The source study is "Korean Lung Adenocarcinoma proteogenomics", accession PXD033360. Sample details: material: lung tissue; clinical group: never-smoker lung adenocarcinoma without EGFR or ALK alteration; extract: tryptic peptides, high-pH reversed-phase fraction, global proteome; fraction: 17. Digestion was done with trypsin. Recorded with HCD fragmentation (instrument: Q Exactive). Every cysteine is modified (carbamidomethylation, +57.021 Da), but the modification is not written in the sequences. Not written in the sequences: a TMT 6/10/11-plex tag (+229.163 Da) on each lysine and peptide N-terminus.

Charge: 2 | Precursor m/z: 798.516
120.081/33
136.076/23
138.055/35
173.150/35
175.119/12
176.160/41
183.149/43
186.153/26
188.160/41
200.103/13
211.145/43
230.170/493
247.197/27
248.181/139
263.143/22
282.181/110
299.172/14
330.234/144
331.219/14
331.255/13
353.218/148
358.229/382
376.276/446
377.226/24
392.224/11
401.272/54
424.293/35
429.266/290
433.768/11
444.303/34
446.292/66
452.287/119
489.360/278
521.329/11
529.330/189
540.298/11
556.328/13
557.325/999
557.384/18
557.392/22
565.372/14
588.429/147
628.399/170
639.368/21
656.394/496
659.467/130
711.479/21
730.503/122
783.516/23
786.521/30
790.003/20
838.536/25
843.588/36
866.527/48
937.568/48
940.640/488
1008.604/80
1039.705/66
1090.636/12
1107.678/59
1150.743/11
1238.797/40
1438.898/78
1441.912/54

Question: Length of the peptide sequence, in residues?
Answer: 11 residues in total.

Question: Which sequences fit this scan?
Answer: QAQVPLAAVIK
Reliability: secure
Other contenders: none in contention

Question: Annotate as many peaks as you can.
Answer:
| m/z | ion |
|---|---|
| 376.276 | y1 |
| 489.360 | y2 |
| 588.429 | y3 |
| 659.467 | y4 |
| 730.503 | y5 |
| 843.588 | y6 |
| 940.640 | y7 |
| 1039.705 | y8 |
| 1238.797 | y10 |
| 358.229 | b1 |
| 429.266 | b2 |
| 557.325 | b3 |
| 656.394 | b4 |
| 866.527 | b6 |
| 937.568 | b7 |
| 1008.604 | b8 |
| 1107.678 | b9 |
| 1150.743 | y9-NH3 |
| 540.298 | b3-NH3 |
| 639.368 | b4-NH3 |
| 330.234 | a1 |
| 401.272 | a2 |
| 529.330 | a3 |
| 628.399 | a4 |
| 838.536 | a6 |
| 790.003 | precursor-NH3²⁺ |
| 183.149 | int(PL-CO) |
| 200.103 | int(AQ) |
| 211.145 | int(PL) |
| 282.181 | int(PLA) |
| 299.172 | int(AQV) |
| 353.218 | int(PLAA) |
| 452.287 | int(PLAAV) |
| 565.372 | int(PLAAVI) |
| 230.170 | cleaved tag |

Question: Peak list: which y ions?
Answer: y1, y2, y3, y4, y5, y6, y7, y8 and y10.

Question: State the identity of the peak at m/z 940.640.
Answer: m/z 940.640, ion y7, the last 7 residues (PLAAVIK), charge 1+.

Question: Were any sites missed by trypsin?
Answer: None present.

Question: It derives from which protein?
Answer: Protein transport protein Sec24C (SEC24C, P53992), residues 390 to 400.